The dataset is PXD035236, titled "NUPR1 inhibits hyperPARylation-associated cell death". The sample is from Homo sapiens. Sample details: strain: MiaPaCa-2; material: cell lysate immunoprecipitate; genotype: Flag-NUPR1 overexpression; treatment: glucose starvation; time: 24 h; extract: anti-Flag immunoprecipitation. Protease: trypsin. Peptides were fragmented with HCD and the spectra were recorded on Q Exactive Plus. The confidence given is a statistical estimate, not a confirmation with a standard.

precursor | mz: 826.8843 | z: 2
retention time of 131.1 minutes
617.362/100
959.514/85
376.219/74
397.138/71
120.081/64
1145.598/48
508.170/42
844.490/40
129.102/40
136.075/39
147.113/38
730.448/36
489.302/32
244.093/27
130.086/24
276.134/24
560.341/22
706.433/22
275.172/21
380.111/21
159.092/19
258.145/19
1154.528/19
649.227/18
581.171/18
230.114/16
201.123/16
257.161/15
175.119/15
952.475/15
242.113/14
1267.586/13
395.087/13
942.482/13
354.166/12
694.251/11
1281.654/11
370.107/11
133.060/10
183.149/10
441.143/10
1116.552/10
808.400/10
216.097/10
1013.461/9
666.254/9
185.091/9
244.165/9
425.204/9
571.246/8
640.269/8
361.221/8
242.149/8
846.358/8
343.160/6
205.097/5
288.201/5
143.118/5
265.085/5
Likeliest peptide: IC[Trioxidation]DQWDNLGALTQK
How sure: probable, 90%
Explained intensity: 61% | Cleavages seen: 12 of 13 | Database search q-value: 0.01 | Source protein: Alpha-actinin-1 (ACTN1, P12814) | Species: Homo sapiens | Measured neutral mass: 1651.754 Da
Peak identities:
mz,ion
129.10,y1-H2O
130.09,y1-NH3
147.11,y1
159.09,immonium W
216.10,int DQ-CO
230.11,int TQ
242.15,int LGA
244.09,int DQ
257.16,y2-H2O
258.15,y2-NH3
265.09,b2
275.17,y2
343.16,int DNL
376.22,y3
380.11,b3
395.09,int C[Trioxidation]DQ
489.30,y4
508.17,b4
560.34,y5
617.36,y6
666.25,a5
694.25,b5
730.45,y7
844.49,y8
942.48,y9-NH3
959.51,y9
1145.60,y10